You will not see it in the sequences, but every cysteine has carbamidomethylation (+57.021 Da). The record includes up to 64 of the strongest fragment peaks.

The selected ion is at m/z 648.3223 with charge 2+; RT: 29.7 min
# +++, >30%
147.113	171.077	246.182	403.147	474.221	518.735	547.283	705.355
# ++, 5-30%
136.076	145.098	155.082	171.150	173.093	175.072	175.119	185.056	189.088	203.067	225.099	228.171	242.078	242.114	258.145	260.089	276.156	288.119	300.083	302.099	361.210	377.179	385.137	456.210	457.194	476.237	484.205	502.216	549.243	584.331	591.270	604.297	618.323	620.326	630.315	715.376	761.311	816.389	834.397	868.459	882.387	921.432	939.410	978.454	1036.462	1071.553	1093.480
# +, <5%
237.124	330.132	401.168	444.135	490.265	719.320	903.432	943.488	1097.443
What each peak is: 175.119 (y1 +R); 618.323 (y5); 715.376 (y6 +P); 943.488 (y8 +EV); 1071.553 (y9 +Q); 225.099 (b2 +SH)
First choice: SHQEVPNTEVR, fairly confident, 90%
Modifications: none | Intensity explained: 7% | Backbone bonds with an ion: 5 of 10 | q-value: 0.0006 | Order taken from the database: S1-H2, E4-V5, N7-V10
Another precursor seems to contribute: DSDGSESAGLSDR/2 at m/z 648.27, with 203.067 (b2); 377.179 (y3); 490.265 (y4); 547.283 (y5); 705.355 (y7); 834.397 (y8); 921.432 (y9); 978.454 (y10); 1093.480 (y11)

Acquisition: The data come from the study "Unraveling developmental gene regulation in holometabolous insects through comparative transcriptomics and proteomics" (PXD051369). This sample is of Bombyx mori origin. Conditions of this sample: material: whole animal; time: pupa, day 3 post-pupation; stage: pupa. Proteins were digested with trypsin. Acquisition details: instrument Orbitrap Exploris 480, fragmentation HCD.